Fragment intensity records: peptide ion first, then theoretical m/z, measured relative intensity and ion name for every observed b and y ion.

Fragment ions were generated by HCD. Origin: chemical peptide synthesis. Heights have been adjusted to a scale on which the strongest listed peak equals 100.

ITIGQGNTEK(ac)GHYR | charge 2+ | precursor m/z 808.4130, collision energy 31
{175.119, 16} y1
{215.139, 35} b2
{338.182, 19} y2
{475.241, 8} y3
{532.263, 32} y4
{644.805, 35} y11(2+)
{701.347, 46} y12(2+)
{702.368, 28} y5
{751.871, 21} y13(2+)
{831.411, 27} y6
{932.458, 30} y7
{1046.501, 22} y8
{1103.523, 100} y9
{1231.581, 18} y10
{1288.603, 81} y11
{1401.687, 17} y12

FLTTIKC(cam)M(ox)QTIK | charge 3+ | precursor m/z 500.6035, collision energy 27
{147.113, 4} y1
{260.197, 2} y2
{261.160, 13} b2
{362.207, 1} b3
{462.736, 6} y7(2+)
{519.278, 10} y8(2+)
{569.802, 14} y9(2+)
{620.325, 100} y10(2+)
{636.339, 2} y5
{676.867, 16} y11(2+)
{796.369, 5} y6
{924.464, 4} y7
{1037.548, 1} y8

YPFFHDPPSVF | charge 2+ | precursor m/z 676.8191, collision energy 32
{166.086, 94} y1
{261.123, 13} b2
{265.155, 22} y2
{404.177, 10} b6(2+)
{408.192, 9} b3
{449.239, 11} y4
{452.703, 22} b7(2+)
{544.745, 9} b9(2+)
{546.292, 52} y5
{555.260, 7} b4
{595.287, 4} y10(2+)
{661.319, 5} y6
{692.319, 12} b5
{807.346, 100} b6
{904.399, 13} b7
{1088.484, 25} b9
{1187.552, 6} b10

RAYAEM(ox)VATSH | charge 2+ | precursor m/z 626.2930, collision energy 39
{156.077, 100} y1
{228.146, 2} b2
{243.109, 35} y2
{296.148, 1} b5(2+)
{344.156, 10} y3
{369.666, 9} b6(2+)
{391.209, 3} b3
{415.194, 5} y4
{462.246, 7} b4
{514.262, 1} y5
{591.289, 19} b5
{738.324, 15} b6
{837.392, 5} b7
{908.429, 3} b8
{1009.477, 1} b9
{1096.509, 2} b10

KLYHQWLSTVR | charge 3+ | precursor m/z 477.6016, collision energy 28
{175.119, 19} y1
{242.186, 100} b2
{271.658, 3} b4(2+)
{335.687, 10} b5(2+)
{375.235, 6} y3
{428.727, 6} b6(2+)
{462.267, 52} y4
{485.269, 6} b7(2+)
{513.778, 13} y8(2+)
{542.309, 16} b4
{575.351, 29} y5
{595.309, 13} y9(2+)
{651.851, 19} y10(2+)
{670.367, 6} b5
{761.430, 16} y6
{889.489, 6} y7